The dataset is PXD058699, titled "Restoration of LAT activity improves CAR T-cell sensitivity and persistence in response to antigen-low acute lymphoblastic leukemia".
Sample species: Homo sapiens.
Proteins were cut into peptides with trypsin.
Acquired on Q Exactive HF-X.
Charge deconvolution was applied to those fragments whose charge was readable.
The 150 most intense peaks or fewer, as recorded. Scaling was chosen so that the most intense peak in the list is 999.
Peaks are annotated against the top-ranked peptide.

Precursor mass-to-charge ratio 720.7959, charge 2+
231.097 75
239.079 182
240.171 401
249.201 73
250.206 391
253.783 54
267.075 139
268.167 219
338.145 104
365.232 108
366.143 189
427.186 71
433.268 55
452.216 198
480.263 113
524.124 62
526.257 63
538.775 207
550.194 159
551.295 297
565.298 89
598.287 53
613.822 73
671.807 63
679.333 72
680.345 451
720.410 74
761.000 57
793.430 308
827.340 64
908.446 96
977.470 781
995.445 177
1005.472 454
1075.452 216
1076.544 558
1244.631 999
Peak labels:
977.470,y9-H3PO4
1076.544,y10-H3PO4
680.345,y6
250.206,y2
793.430,y7
551.295,y5
268.167,b3-H3PO4
1075.452,y9
538.775,y10-H3PO4^2
366.143,b3
239.079,a2
550.194,b5-H3PO4
267.075,b2
480.263,y4
365.232,y3
338.145,a3
908.446,y8
671.807,precursor-H3PO4^2
Leading candidate: S[Phospho]VVS[Phospho]DLEADDVK[Label:2H(4)]
Estimated confidence: 99%
Mods: phosphorylation on S1, phosphorylation on S4 and a SILAC label on K12
Explained intensity: 59%
Backbone bonds with an ion: 9 of 11
Taxon: Homo sapiens
Precursor neutral mass: 1439.577 Da